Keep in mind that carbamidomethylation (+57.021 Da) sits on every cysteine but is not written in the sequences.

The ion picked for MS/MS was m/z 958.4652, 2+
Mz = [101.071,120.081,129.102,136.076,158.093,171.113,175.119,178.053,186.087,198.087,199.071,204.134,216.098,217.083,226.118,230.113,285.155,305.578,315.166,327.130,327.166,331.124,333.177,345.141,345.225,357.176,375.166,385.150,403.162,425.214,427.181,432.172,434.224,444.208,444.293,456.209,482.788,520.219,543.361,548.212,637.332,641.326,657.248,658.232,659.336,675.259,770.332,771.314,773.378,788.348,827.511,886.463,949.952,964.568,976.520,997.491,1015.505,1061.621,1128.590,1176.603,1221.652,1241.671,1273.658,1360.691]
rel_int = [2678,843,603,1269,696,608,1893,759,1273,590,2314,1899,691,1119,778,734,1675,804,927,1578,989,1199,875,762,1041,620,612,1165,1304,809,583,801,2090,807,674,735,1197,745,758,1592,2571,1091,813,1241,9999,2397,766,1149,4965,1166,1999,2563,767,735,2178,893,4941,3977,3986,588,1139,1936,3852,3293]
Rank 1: DTQSNELIEINPQTEGK
How sure: 99%
Close rivals: none
Molecular formula: C79H130N22O33; Intensity explained: 60%; Protein: Collagen alpha-1(XVI) chain (Col16a1, Q8BLX7); Residues: 257-273; Species: Mus musculus; Measured neutral mass: 1914.916 Da; Order taken from the database: D1-T2, N5-E6, P12-Q13, G16-K17
Labelled peaks: imm(Q) (101.07), y1-H2O (129.10), int QS-H2O (198.09), b2-H2O (199.07), y2 (204.13), int QS (216.10), b2 (217.08), int PQ (226.12), int TQ (230.11), y3-H2O (315.17), b3-H2O (327.13), int PQT (327.17), int SNE (331.12), y3 (333.18), b3 (345.14), int NEL (357.18), b4 (432.17), y4 (434.22), int SNEL (444.21), int PQTE (456.21), y6-H2O (641.33), b6-H2O (657.25), b6-NH3 (658.23), y6 (659.34), b6 (675.26), b7-H2O (770.33), b7-NH3 (771.31), y7 (773.38), b7 (788.35), y8 (886.46), p-NH3++ (949.95), y9-H2O (997.49), y9 (1015.51), y10 (1128.59), y11 (1241.67)

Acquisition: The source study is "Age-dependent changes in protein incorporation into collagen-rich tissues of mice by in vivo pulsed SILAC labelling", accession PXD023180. The sample analysed here came from Mus musculus. Sample details: treatment: pulsed SILAC heavy lysine diet. Proteins were proteolysed with trypsin. The fragments were produced by HCD.